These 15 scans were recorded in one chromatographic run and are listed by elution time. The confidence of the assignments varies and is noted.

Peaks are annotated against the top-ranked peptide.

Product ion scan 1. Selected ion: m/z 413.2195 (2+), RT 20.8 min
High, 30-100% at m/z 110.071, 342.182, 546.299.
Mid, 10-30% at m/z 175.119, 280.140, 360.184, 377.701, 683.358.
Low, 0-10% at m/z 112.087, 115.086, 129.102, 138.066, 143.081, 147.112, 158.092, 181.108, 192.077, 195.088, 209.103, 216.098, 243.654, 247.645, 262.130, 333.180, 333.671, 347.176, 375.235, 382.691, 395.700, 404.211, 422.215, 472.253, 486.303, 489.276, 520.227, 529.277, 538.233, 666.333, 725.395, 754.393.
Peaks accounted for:
- 110.071: imm(H)
- 112.087: imm(R-NH3)
- 115.086: a2
- 143.081: b2
- 158.092: y1-NH3
- 175.119: y1
- 181.108: internal AH-CO
- 195.088: internal HG
- 209.103: internal AH
- 262.130: b3-H2O
- 280.140: b3
- 333.180: y6-H2O^2
- 333.671: y6-NH3^2
- 342.182: y6^2
- 375.235: y3
- 377.701: y7^2
- 404.211: p-H2O^2
- 472.253: y4-NH3
- 489.276: y4
- 520.227: b6-H2O
- 529.277: y5-NH3
- 538.233: b6
- 546.299: y5
- 666.333: y6-NH3
- 683.358: y6
- 754.393: y7
Matches:
* AAHGNSLR	0.99

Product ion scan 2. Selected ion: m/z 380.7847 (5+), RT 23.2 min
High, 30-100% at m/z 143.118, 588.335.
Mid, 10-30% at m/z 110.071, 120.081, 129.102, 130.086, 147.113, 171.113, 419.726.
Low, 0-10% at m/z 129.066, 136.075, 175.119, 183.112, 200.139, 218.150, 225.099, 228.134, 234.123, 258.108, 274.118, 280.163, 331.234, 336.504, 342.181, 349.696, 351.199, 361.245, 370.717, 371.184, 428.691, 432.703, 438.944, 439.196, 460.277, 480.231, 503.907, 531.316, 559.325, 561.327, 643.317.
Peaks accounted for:
- 110.071: imm(H)
- 120.081: imm(F)
- 129.102: y1-H2O
- 130.086: y1-NH3
- 136.075: imm(Y)
- 147.113: y1
- 200.139: a2
- 228.134: b2
- 349.696: y6^2
- 361.245: y3
- 439.196: internal HAET
- 480.231: y12^3
- 561.327: y5
- 643.317: y11^2
Matches:
* LNFSH[Oxidation]GTHEYHAETIK	0.30
* LNFSHGTH[Oxidation]EYHAETIK	0.05
The fragments leave the site open.

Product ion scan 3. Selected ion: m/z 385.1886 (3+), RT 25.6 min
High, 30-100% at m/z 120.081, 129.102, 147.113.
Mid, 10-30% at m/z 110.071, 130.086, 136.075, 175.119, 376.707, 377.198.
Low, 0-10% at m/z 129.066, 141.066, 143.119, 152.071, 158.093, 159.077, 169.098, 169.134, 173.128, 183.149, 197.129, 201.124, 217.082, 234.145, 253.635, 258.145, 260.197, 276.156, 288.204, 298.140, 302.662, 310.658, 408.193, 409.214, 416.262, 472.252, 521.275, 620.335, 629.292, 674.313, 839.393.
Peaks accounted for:
- 120.081: imm(F)
- 129.102: y1-H2O
- 130.086: y1-NH3
- 141.066: internal T[Dehydrated]G
- 147.113: y1
- 169.098: b2-NH3
- 258.145: y2-H2O
- 276.156: y2
- 298.140: b3-NH3
- 674.313: b6
- 839.393: y7
Matches:
* KGEFET[Dehydrated]GFEK	0.25
* KGEFE[Dehydrated]TGFEK	0.10
The fragments leave the site open.

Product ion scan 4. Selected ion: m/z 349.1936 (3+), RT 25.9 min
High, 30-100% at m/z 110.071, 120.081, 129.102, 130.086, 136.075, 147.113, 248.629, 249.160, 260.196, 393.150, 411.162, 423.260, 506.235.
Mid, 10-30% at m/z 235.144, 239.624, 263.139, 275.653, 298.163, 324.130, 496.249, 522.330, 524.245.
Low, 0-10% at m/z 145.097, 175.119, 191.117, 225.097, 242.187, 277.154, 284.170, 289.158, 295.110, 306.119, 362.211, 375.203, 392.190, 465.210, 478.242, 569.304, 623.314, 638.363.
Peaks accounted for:
- 110.071: imm(H)
- 129.102: y1-H2O
- 130.086: y1-NH3
- 136.075: imm(Y)
- 147.113: y1
- 225.097: internal HS
- 235.144: internal VY-CO
- 242.187: y2-H2O
- 249.160: internal YL-CO
- 260.196: y2
- 263.139: internal VY
- 277.154: internal YL
- 306.119: b3-H2O
- 324.130: b3
- 393.150: b4-H2O
- 411.162: b4
- 423.260: y3
- 496.249: a5
- 506.235: b5-H2O
- 522.330: y4
- 524.245: b5
- 623.314: b6
Matches:
* GEHSIVYLK	0.99

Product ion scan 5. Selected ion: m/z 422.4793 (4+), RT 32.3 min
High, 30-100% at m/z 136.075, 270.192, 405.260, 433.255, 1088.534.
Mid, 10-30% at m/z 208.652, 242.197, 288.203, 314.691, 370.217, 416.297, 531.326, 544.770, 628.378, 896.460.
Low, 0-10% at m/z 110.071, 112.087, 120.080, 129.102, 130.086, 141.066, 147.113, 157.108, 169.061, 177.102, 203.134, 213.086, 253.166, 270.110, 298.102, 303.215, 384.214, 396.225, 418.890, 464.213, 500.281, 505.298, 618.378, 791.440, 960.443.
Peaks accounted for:
- 112.087: imm(R-NH3)
- 129.102: y1-H2O
- 130.086: y1-NH3
- 136.075: imm(Y)
- 141.066: internal S[Dehydrated]A
- 147.113: y1
- 208.652: y3^2
- 213.086: internal PD
- 242.197: a2
- 253.166: b2-NH3
- 270.110: internal S[Dehydrated]AE
- 270.192: b2
- 303.215: y2
- 314.691: y5^2
- 384.214: b7^2
- 396.225: y6^2
- 405.260: a3
- 416.297: y3
- 418.890: y11^3
- 433.255: b3
- 464.213: internal PPS[Dehydrated]AE
- 531.326: y4
- 628.378: y5
- 791.440: y6
- 896.460: b8
Matches:
* RLYPPS[Dehydrated]AEYPDLRK	0.75
* RLYPPSAE[Dehydrated]YPDLRK	0.10
The fragments leave the site open.

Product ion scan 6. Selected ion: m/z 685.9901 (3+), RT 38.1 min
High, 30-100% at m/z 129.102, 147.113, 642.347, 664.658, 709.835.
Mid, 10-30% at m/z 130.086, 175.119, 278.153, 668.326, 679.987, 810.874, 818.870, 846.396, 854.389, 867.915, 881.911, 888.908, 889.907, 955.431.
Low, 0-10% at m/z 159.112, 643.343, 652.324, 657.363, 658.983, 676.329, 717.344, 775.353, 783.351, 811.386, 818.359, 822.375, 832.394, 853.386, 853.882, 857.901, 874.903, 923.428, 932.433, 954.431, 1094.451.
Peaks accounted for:
- 129.102: y1-H2O
- 130.086: y1-NH3
- 147.113: y1
- 278.153: y2
- 652.324: b11^2
- 679.987: p-H2O^3
- 709.835: b12^2
- 775.353: b13^2
- 810.874: b14^2
- 854.389: b15^2
- 889.907: b16^2
- 955.431: b17^2
Matches:
* ARLAEQAERYDDMASAMK	0.60
* ARLAEQAERYDDM[Oxidation]AAAMK	0.30
The evidence is split between these peptides.

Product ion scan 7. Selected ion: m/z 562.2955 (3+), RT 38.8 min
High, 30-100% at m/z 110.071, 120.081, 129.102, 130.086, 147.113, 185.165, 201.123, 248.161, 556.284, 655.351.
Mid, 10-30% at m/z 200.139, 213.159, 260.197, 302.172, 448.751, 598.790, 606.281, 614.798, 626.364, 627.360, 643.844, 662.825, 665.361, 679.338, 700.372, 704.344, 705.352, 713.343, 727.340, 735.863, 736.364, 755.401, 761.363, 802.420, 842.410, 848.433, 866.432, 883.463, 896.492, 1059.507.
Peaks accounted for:
- 110.071: imm(H)
- 120.081: imm(F)
- 129.102: a1
- 130.086: y1-NH3
- 147.113: y1
- 260.197: y2
- 556.284: b4
- 598.790: b9^2
- 626.364: y5
- 627.360: a5
- 655.351: b5
- 662.825: b10^2
- 704.344: b11-H2O^2
- 713.343: b11^2
- 755.401: y6
- 761.363: b12-NH3^2
- 802.420: b6
- 866.432: y7-NH3
- 883.463: y7
- 1059.507: b8
Matches:
* [Carbamyl]-LRENVFQEHQTLK	0.70

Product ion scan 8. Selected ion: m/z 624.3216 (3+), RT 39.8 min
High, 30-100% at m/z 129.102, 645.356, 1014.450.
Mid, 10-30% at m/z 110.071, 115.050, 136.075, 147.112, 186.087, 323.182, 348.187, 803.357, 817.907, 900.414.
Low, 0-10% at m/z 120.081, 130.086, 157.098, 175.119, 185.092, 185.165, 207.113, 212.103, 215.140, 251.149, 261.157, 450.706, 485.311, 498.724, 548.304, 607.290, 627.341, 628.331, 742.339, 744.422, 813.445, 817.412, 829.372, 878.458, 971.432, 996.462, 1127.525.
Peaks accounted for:
- 115.050: b1
- 129.102: y1-H2O
- 130.086: y1-NH3
- 147.112: y1
- 157.098: internal PS-CO
- 185.092: internal PS
- 186.087: b2
- 212.103: internal PN
- 261.157: y2
- 323.182: y6^2
- 348.187: y3
- 450.706: b9^2
- 498.724: b10-H2O^2
- 548.304: y5
- 627.341: y6-H2O
- 628.331: y6-NH3
- 645.356: y6
- 744.422: y7
- 803.357: b8
- 900.414: b9
- 1014.450: b10
- 1127.525: b11
Matches:
* [Carbamyl]-AASGTKEDPNLVPSISNK	0.85

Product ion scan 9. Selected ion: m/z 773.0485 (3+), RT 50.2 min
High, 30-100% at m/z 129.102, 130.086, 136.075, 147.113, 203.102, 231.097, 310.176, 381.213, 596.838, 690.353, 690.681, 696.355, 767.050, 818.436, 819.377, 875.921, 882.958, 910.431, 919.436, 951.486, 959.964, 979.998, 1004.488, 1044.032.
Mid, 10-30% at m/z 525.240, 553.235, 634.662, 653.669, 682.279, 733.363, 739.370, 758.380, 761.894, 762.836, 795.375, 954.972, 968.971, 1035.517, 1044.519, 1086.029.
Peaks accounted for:
- 129.102: y1-H2O
- 130.086: y1-NH3
- 136.075: imm(Y)
- 147.113: y1
- 203.102: a2
- 231.097: b2
- 310.176: y2
- 381.213: y3
- 525.240: a5
- 553.235: b5
- 596.838: y10^2
- 653.669: y17^3
- 682.279: b6
- 696.355: y18^3
- 739.370: y19^3
- 761.894: y13^2
- 762.836: b13^2
- 767.050: p-H2O^3
- 818.436: y14^2
- 819.377: b14^2
- 875.921: b15^2
- 882.958: y15^2
- 910.431: b16-H2O^2
- 919.436: b16^2
- 951.486: y16^2
- 959.964: b17-H2O^2
- 968.971: b17^2
- 979.998: y17^2
- 1004.488: b18^2
- 1035.517: y18-NH3^2
- 1044.032: y18^2
- 1086.029: b19^2
Matches:
* TEQGHELSNEERNLLSVAYK	0.99

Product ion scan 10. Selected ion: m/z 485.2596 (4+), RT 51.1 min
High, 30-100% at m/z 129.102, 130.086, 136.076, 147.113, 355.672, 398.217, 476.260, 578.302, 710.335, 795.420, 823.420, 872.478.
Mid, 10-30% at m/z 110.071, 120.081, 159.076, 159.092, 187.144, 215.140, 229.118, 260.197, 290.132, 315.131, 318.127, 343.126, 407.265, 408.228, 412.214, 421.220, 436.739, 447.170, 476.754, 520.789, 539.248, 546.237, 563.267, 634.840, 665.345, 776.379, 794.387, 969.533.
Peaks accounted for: nothing assigned
Matches: unassigned

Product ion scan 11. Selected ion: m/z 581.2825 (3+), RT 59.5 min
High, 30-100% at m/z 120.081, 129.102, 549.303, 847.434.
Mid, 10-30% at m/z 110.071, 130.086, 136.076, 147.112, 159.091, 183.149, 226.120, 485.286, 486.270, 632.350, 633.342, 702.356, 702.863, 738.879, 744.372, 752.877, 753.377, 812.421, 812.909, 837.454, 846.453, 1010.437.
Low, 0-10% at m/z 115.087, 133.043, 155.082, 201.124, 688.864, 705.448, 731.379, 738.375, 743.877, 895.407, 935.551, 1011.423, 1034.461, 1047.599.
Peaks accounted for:
- 120.081: imm(F)
- 129.102: y1-H2O
- 130.086: y1-NH3
- 133.043: imm(C(cam))
- 147.112: y1
- 159.091: imm(W)
- 201.124: internal SI
- 486.270: b4
- 549.303: y5
- 633.342: b5
- 847.434: b7
- 895.407: y7
- 1010.437: y8
Matches:
* RSIQ[Deamidated]FVDWC[Carbamidomethyl]PTGFK	0.80

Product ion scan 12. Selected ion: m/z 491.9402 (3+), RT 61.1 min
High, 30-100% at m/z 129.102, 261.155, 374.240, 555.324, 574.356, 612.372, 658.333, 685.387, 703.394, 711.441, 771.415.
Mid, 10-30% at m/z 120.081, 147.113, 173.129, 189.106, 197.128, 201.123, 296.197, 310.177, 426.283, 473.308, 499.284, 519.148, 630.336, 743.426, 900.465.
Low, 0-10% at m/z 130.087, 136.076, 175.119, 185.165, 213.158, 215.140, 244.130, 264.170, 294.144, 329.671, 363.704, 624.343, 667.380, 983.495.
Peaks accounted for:
- 129.102: y1-H2O
- 130.087: y1-NH3
- 147.113: y1
- 173.129: internal TV-CO
- 185.165: internal LV-CO
- 201.123: internal TV
- 213.158: internal LV
- 244.130: y2-NH3
- 261.155: y2
- 329.671: b6^2
- 374.240: y3
- 426.283: b4
- 473.308: y4
- 555.324: b5
- 574.356: y5
- 630.336: a6
- 658.333: b6
- 685.387: y6-H2O
- 703.394: y6
- 743.426: a7
- 771.415: b7
- 900.465: b8
- 983.495: b9-H2O
Matches:
* GRLVECLETVLNK	0.99

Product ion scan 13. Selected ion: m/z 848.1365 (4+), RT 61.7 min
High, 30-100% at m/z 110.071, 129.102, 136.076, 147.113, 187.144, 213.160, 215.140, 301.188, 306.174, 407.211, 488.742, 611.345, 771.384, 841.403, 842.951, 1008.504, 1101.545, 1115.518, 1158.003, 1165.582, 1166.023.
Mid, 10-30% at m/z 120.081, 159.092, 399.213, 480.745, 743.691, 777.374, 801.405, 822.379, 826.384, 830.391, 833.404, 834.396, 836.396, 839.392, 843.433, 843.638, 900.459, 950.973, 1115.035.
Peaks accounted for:
- 110.071: imm(H)
- 120.081: imm(F)
- 129.102: y1-H2O
- 136.076: imm(Y)
- 147.113: y1
- 159.092: imm(W)
- 306.174: b5^2
- 407.211: b6^2
- 488.742: b7^2
- 611.345: b5
- 777.374: y7
- 843.638: p-H2O^4
- 1158.003: y21^2
Matches:
* RAFVHW[Oxidation]YVGEGMEEGEFSEAREDMAALEK	0.20
* RAFVHWYVGEGM[Oxidation]EEGEFSEAREDMAALEK	0.10
* RAFVHWYVGEGMEEGEFSEAREDM[Oxidation]AALEK	0.05
The fragments leave the site open.

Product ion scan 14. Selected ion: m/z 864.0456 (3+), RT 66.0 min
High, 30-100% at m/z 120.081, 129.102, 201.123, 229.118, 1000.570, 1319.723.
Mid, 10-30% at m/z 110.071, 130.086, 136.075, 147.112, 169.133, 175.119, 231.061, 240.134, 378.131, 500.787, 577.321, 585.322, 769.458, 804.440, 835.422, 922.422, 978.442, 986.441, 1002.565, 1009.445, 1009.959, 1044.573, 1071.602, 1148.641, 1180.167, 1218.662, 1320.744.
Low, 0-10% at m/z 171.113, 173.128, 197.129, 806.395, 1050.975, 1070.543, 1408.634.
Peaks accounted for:
- 120.081: imm(F)
- 129.102: y1-H2O
- 130.086: y1-NH3
- 136.075: imm(Y)
- 147.112: y1
- 231.061: b2
- 378.131: b3
- 922.422: y14^2
- 986.441: y15^2
- 1408.634: y10
Matches:
* DDFLQQNGYTP[Oxidation]YDRFC[Carbamidomethyl]PFYK	0.20
* DDFLQQNGYTPYDRFC[Carbamidomethyl]P[Oxidation]FYK	0.20
The fragments leave the site open.

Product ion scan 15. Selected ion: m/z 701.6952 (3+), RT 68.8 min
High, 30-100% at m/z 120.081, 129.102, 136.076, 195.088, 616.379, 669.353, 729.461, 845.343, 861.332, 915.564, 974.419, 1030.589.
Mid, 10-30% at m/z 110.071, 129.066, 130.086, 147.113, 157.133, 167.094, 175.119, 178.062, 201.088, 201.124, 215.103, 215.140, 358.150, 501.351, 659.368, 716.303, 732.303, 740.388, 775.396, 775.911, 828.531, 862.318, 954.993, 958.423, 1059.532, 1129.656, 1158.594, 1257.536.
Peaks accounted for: nothing assigned
Matches: not identified

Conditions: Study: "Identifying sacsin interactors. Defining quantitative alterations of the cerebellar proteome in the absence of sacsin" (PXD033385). Organisms in this study: Homo sapiens and Mus musculus. Sample conditions: strain: C57BL/6; material: cerebellum; genotype: wild type; extract: whole tissue lysate (8 M urea); method: Orbitrap Exploris 480. For digestion, trypsin was used. Precursor fragmentation: HCD.